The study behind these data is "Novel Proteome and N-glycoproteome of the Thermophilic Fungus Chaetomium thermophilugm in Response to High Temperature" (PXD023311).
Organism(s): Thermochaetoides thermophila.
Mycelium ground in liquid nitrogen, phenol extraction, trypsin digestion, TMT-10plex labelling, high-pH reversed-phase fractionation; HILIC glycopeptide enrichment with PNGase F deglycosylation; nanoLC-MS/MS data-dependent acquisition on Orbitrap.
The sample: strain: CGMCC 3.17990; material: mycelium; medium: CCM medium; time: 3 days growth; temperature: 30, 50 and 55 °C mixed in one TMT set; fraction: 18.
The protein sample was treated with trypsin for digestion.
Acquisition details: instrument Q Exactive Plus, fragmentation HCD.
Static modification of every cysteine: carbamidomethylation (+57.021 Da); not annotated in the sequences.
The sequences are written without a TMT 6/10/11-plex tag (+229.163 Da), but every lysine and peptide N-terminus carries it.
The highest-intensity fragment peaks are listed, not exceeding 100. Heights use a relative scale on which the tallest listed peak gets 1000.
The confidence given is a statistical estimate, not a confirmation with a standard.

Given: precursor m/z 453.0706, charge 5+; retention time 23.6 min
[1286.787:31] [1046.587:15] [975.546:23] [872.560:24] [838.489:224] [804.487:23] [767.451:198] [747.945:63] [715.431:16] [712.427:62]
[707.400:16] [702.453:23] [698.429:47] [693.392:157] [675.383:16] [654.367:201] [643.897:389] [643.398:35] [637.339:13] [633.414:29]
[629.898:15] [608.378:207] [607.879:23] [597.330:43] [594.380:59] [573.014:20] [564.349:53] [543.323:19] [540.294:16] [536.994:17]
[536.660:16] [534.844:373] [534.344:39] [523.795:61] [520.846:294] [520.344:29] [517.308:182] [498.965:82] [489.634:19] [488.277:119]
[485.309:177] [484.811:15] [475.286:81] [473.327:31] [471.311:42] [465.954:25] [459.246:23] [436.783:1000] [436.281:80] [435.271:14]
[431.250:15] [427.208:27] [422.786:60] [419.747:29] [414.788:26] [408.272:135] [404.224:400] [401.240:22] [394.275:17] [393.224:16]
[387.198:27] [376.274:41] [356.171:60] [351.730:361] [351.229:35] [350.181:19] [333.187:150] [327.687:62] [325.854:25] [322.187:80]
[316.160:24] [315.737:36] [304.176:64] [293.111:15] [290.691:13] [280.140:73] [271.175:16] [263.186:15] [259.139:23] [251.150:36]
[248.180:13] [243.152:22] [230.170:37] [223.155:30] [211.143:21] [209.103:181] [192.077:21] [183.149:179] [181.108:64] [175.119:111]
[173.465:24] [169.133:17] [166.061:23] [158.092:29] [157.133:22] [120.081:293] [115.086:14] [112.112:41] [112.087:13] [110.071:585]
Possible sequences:
1. KDIGPVFAHALHLAGTR, probability 0.99
Mods: only the fixed ones
Formula: C98[13C]8H171N27[15N]2O25
Calculated monoisotopic mass: 2260.3210 Da
Error: -1.9 ppm
Backbone bonds with an ion: 14 of 16
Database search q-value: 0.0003
Protein match: Anthranilate phosphoribosyltransferase-like protein (CTHT_0034800, G0S6G1)
Protein's organism: Chaetomium thermophilum
Observed mass: 2260.317 Da
Residues whose order the peaks leave open: K1-D2, G15-T16
Annotation: 110.071 -> H immonium | 112.087 -> R-NH3 immonium | 120.081 -> F immonium | 158.092 -> y1-NH3 | 175.119 -> y1 | 181.108 -> internal-AH-CO | 209.103 -> internal-AH | 223.155 -> internal-LH-CO | 230.170 -> tag ion | 251.150 -> internal-LH | 259.139 -> y2-NH3 | 280.140 -> internal-AHA | 316.160 -> y3-NH3 | 322.187 -> internal-HAL | 325.854 -> y9 3+ | 327.687 -> y6 2+ | 333.187 -> y3 | 351.730 -> b2 2+ | 356.171 -> internal-FAH | 387.198 -> y4-NH3 | 393.224 -> internal-AHAL | 404.224 -> y4 | 408.272 -> b3 2+ | 419.747 -> y8 2+ | 427.208 -> internal-FAHA | 435.271 -> internal-ALHL | 436.783 -> b4 2+ | 459.246 -> internal-HALH | 475.286 -> b9 3+ | 485.309 -> b5 2+ | 488.277 -> y9 2+ | 498.965 -> b10 3+ | 517.308 -> y5 | 523.795 -> y10 2+ | 534.844 -> b6 2+ | 536.660 -> b11 3+ | 536.994 -> b11 3+ 13C | 597.330 -> y11 2+ | 608.378 -> b7 2+ | 637.339 -> y6-NH3 | 643.897 -> b8 2+ | 654.367 -> y6 | 702.453 -> b2 | 712.427 -> b9 2+ | 747.945 -> b10 2+ | 767.451 -> y7 | 804.487 -> b11 2+ | 838.489 -> y8 | 872.560 -> b4 | 975.546 -> y9 | 1046.587 -> y10 | 1286.787 -> b8